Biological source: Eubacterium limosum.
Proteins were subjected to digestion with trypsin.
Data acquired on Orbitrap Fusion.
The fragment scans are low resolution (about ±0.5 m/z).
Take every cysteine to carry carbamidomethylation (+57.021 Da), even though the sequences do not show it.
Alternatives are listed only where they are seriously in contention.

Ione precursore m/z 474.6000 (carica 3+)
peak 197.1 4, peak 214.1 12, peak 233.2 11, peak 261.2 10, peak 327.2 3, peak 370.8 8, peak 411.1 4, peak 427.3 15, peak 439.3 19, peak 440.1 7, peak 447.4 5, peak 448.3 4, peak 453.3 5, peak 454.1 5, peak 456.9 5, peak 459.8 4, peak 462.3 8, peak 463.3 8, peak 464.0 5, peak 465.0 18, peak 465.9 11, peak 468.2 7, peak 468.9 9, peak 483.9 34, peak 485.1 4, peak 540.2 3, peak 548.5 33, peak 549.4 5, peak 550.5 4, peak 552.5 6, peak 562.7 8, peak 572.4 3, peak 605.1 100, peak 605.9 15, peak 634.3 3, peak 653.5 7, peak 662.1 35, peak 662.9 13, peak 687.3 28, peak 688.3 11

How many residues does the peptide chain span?
12 residues in total.

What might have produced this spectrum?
{"VNLELILSNHNR": 0.99}

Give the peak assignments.
197.1 b2-NH3, 214.1 b2, 327.2 b3, 370.8 y6^2, 427.3 y7^2, 439.3 b4-NH3, 468.9 p-H2O^3, 483.9 y8^2, 540.2 y4, 548.5 y9^2, 605.1 y10^2, 662.1 y11^2

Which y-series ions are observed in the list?
y4, y6, y7, y8, y9, y10 and y11.